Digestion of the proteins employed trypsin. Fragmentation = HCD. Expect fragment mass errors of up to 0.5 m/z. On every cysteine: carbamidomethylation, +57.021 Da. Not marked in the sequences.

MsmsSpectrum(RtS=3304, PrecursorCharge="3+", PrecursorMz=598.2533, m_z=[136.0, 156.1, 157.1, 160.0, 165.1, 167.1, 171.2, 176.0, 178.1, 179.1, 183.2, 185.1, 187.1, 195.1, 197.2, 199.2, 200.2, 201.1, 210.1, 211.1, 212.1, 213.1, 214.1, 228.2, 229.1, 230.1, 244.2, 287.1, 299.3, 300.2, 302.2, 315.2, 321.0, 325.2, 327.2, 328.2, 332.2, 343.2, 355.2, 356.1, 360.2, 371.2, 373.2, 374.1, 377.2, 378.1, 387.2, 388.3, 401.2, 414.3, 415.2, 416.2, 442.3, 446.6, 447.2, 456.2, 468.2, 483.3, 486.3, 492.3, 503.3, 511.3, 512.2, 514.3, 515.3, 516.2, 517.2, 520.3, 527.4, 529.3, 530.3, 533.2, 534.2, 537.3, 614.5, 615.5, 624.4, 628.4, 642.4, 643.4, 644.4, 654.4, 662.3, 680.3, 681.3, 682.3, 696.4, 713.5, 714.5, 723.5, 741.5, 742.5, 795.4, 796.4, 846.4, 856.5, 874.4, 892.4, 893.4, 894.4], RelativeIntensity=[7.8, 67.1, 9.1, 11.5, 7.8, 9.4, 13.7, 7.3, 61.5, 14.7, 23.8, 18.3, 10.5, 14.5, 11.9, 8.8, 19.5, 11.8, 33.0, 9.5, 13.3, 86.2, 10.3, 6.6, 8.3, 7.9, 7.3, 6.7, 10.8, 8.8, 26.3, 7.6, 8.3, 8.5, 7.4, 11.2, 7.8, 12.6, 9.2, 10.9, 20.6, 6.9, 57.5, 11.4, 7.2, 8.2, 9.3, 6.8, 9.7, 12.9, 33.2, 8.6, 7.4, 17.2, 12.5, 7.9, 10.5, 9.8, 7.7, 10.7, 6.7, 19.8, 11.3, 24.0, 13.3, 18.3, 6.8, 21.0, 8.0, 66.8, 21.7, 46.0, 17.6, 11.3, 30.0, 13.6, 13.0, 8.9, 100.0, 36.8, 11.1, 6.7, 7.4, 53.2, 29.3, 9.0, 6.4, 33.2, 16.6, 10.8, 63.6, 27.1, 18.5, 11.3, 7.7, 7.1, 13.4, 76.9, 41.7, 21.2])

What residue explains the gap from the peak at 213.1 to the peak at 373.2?
The gap equals 160.1 and corresponds to cysteine (C) with carbamidomethylation, which has a residue mass of 160.0.

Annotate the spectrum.
156.1 y1 | 195.1 y2-H2O | 200.2 a2 | 213.1 y2 | 228.2 b2 | 315.2 a3 | 325.2 b3-H2O | 343.2 b3 | 355.2 y3-H2O | 371.2 b7^2 | 373.2 y3 | 374.1 y3 iso1 | 414.3 b4 | 442.3 b8-H2O^2 | 446.6 y7^2 | 511.3 b5-H2O | 529.3 b5 | 530.3 b5 iso1 | 533.2 y4 | 534.2 y4 iso1 | 614.5 a6 | 624.4 b6-H2O | 642.4 b6 | 643.4 b6 iso1 | 662.3 y5-H2O | 680.3 y5 | 681.3 y5 iso1 | 723.5 b7-H2O | 741.5 b7 | 742.5 b7 iso1 | 795.4 y6 | 796.4 y6 iso1 | 892.4 y7 | 893.4 y7 iso1

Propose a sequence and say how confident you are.
KVDADLVCPDFCCGH [secure, 99%]